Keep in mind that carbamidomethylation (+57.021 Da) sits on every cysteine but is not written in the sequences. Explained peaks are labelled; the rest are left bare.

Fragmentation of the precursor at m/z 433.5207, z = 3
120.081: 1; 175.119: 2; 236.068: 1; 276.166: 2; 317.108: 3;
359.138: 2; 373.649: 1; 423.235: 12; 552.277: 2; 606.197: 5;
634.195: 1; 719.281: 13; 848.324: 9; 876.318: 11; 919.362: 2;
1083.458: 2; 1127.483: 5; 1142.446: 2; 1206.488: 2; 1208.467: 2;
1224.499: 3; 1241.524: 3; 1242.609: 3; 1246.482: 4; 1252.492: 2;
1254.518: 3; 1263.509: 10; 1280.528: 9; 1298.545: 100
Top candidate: none found

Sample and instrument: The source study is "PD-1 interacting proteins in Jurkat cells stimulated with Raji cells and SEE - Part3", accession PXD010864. Sample source (organism): Homo sapiens. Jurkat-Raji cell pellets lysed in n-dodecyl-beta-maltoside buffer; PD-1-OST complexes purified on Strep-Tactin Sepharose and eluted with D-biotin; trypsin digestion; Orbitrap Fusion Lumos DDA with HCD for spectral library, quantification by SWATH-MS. The sample: strain: Jurkat T cells with Raji B cells; material: cell lysate; extract: Strep-Tactin affinity purification of PD-1 complexes. Proteins were digested with trypsin. Tandem mass spectra were obtained on Orbitrap Fusion Lumos. These are deconvoluted peaks, so an ion of higher charge, the precursor included, can appear at its 1+ m/z.